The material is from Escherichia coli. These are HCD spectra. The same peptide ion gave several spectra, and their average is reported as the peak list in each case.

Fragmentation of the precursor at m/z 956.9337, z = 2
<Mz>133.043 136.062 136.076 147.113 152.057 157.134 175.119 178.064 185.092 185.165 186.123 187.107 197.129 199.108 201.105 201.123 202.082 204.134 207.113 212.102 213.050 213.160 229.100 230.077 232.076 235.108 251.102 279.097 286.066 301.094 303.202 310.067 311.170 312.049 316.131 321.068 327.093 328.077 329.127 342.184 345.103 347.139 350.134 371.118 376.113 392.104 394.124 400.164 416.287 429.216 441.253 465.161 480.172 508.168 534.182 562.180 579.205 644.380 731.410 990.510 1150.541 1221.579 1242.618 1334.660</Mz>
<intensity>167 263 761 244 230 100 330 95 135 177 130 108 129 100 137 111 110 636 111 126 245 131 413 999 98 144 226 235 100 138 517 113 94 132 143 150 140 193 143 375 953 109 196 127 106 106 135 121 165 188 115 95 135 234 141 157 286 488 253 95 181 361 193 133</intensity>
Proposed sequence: NDDYAIAC(cam)C(cam)VSPMIVGK - 99%
Chemical formula: C80H129N21O27S3; Theoretical neutral mass: 1911.8529 Da; Source protein: Formate acetyltransferase 1 (pflB, P09373); Residues: 412-428; Organism: Escherichia coli
Explained peaks: 147.11: y_1, 204.13: y_2, 303.20: y_3, 416.29: y_4, 644.38: y_6, 731.41: y_7, 990.51: y_9, 1150.54: y_10, 1221.58: y_11, 1334.66: y_12, 230.08: b_2, 345.10: b_3, 508.17: b_4, 579.21: b_5, 186.12: y_2-H2O, 187.11: y_2-NH3, 213.05: b_2-NH3, 327.09: b_3-H2O, 328.08: b_3-NH3, 562.18: b_5-NH3, 202.08: a_2, 480.17: a_4, 185.09: internal SP, 185.17: internal IV-CO, 201.11: internal PM-CO, 207.11: internal YA-CO, 213.16: internal IV, 229.10: internal PM, 232.08: internal AC(cam), 235.11: internal YA, 251.10: internal DY-CO, 279.10: internal DY, 316.13: internal SPM, 321.07: internal C(cam)C(cam), 329.13: internal C(cam)VS-H2O, 342.18: internal PMI, 347.14: internal C(cam)VS, 350.13: internal DYA, 392.10: internal AC(cam)C(cam), 394.12: internal DDY, 429.22: internal SPMI, 441.25: internal PMIV, 465.16: internal DDYA, 133.04: imm C(cam), 136.08: imm Y